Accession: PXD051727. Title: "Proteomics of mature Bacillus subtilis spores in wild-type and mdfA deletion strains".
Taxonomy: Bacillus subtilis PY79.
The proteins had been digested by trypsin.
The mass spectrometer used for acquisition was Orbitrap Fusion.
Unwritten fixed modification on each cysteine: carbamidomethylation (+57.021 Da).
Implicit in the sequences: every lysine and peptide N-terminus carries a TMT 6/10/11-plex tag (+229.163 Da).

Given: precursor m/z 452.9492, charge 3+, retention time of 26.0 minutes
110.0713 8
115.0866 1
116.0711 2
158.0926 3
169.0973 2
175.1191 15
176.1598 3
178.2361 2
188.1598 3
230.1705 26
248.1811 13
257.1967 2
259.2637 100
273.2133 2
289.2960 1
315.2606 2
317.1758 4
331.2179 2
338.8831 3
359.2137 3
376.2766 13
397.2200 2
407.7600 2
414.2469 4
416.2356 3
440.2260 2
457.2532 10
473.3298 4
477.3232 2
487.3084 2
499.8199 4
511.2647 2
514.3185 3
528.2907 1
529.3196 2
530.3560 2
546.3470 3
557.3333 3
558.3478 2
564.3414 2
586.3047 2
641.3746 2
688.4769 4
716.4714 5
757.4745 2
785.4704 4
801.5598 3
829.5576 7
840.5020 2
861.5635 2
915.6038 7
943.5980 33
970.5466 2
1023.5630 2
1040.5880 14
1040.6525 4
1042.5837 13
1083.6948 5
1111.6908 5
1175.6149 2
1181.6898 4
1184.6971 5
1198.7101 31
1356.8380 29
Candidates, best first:
#1 EKLNPAAR (prob. 0.99)
Modified residues: only the fixed ones | Theoretical neutral mass: 1355.8291 Da | Precursor error: -2.4 ppm | Matched intensity: 37% | Bond coverage: 7 of 7 | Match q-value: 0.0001 | Protein match: PTS system sucrose-specific EIIBC component (sacP, P05306) | Neutral mass: 1355.826 Da | Order not fixed by the main ion series: none
Peaks accounted for: 175.1191 (y1) | 414.2469 (y4) | 528.2907 (y5) | 641.3746 (y6) | 499.8199 (y7 2+) | 359.2137 (b1) | 716.4714 (b2) | 829.5576 (b3) | 943.5980 (b4) | 1040.6525 (b5) | 1111.6908 (b6) | 158.0926 (y1-NH3) | 397.2200 (y4-NH3) | 511.2647 (y5-NH3) | 331.2179 (a1) | 688.4769 (a2) | 801.5598 (a3) | 915.6038 (a4) | 1083.6948 (a6) | 1356.8380 (prec) | 230.1705 (cleaved tag)